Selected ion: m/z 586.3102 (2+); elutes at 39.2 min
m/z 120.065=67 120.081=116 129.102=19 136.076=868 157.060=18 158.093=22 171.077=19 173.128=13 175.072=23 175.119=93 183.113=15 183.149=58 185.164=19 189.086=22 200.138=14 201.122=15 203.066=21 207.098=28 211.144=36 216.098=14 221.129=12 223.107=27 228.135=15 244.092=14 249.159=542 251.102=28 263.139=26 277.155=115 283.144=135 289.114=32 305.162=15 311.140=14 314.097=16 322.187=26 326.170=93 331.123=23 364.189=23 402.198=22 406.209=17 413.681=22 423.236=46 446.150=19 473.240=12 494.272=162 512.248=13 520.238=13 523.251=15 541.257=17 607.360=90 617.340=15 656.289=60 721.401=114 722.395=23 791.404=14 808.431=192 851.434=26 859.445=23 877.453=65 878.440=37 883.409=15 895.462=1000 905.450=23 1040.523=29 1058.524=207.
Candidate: LYSSNLATFR, probability 99%
Modifications: none | Monoisotopic mass: 1170.6033 Da | Cleavages seen: 9 of 9 | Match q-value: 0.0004 | From protein: Peroxidase (OLEA9_A000398, A0A8S0QYF1) | Protein positions: 277-286 | Taxon: Olea europaea | Order not shown by the fragments: none
Fragment assignments: 120.081 [imm. F], 136.076 [imm. Y], 157.060 [internal-SS-H2O], 158.093 [y1-NH3], 175.072 [internal-SS], 175.119 [y1], 200.138 [internal-NL-CO], 223.107 [internal-YS-CO], 228.135 [internal-NL], 249.159 [a2], 251.102 [internal-YS], 277.155 [b2], 289.114 [internal-SSN], 305.162 [y2-NH3], 322.187 [y2], 364.189 [b3], 402.198 [internal-SSNL], 406.209 [y3-NH3], 423.236 [y3], 494.272 [y4], 607.360 [y5], 721.401 [y6], 791.404 [y7-NH3], 808.431 [y7], 877.453 [y8-H2O], 878.440 [y8-NH3], 895.462 [y8], 1040.523 [y9-H2O], 1058.524 [y9]

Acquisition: Taxonomy: Olea europaea subsp. europaea. Conditioned medium centrifuged, filtered (0.45/0.22 µm), lyophilized, TCA/acetone precipitated (or loaded directly), S-Trap trypsin digestion, C18 StageTip cleanup; nanoLC on 50 cm C18, 90 min gradient, Orbitrap Exploris 240 positive DDA top20 HCD. The sample: strain: cultivar Galega vulgar, embryogenic line; material: conditioned culture medium (secretome). The proteins underwent trypsin digestion. Data acquired on Orbitrap Exploris 240.